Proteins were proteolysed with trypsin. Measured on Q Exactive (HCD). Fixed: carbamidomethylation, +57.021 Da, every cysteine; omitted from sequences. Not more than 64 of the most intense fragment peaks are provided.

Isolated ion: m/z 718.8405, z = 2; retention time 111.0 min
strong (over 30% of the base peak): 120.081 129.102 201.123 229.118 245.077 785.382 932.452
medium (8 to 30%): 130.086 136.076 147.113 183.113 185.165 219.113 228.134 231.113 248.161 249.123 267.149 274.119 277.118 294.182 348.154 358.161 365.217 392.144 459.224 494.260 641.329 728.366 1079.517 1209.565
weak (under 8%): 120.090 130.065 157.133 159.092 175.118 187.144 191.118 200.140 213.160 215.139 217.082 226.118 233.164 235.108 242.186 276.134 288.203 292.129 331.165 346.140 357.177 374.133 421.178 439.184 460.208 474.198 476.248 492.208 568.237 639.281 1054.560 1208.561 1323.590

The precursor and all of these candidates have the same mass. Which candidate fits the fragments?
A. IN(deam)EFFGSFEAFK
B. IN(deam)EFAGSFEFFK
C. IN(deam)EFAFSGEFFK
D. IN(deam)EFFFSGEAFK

IN(deam)EFFGSFEAFK (A). How many b and y ions match? 13 for A, 8 for B, 8 for C and 11 for D.

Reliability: almost certain
Ion assignments: 120.081 -> imm(F); 129.102 -> y1-H2O+; 130.086 -> y1-NH3+; 147.113 -> y1+; 191.118 -> internal AF-CO; 201.123 -> a2+; 217.082 -> internal N(deam)E-CO; 219.113 -> internal AF; 229.118 -> b2+; 235.108 -> internal SF; 245.077 -> internal N(deam)E; 249.123 -> internal EF-CO; 274.119 -> internal FGS-H2O; 277.118 -> internal EF; 292.129 -> internal FGS; 294.182 -> y2+; 348.154 -> internal FEA; 358.161 -> b3+; 365.217 -> y3+; 374.133 -> internal N(deam)EF-H2O; 392.144 -> internal N(deam)EF; 476.248 -> y4-H2O+; 494.260 -> y4+; 641.329 -> y5+; 728.366 -> y6+; 785.382 -> y7+; 932.452 -> y8+; 1079.517 -> y9+; 1208.561 -> y10+; 1209.565 -> y10+ 13C; 1323.590 -> y11+